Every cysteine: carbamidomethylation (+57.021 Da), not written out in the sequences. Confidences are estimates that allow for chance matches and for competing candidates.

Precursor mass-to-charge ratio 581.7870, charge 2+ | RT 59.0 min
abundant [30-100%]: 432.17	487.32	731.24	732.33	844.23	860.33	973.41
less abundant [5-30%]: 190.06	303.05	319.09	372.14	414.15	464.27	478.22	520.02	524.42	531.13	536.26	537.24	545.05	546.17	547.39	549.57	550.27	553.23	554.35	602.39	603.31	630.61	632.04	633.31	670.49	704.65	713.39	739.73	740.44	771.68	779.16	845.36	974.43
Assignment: (ac)-M(ox)LEEAVLDGK
Certainty: 0.99
Alternative assignments: nothing close
Mods: acetylation on the N-terminus and oxidation on M1
Elemental formula: C49H83N11O19S
Theoretical neutral mass: 1161.5587 Da
Bonds covered: 5 of 9
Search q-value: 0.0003
Precursor neutral mass: 1161.559 Da
Order not fixed by the main ion series: V6-L7, D8-K10
Ion assignments:
  319.09 y3+
  531.13 y5+
  602.39 y6+
  860.33 y8+
  973.41 y9+
  487.32 y9++
  190.06 b1+
  303.05 b2+
  632.04 b5+
  844.23 b7+
  414.15 b3-H2O+ or y4-H2O+
  432.17 y4+ or b3+
  713.39 y7-H2O+ or b6-H2O+
  731.24 y7+ or b6+
  845.36 b7+ M+1
  974.43 y9+ M+1

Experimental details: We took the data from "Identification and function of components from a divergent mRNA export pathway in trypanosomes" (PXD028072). Organism of origin: Trypanosoma cruzi Dm28c. Sample details: strain: Dm28c; treatment: pull-down bait TcSub2. Digestion enzyme: trypsin. MS instrument: LTQ Orbitrap XL ETD. Fragment tolerance: 0.5 m/z.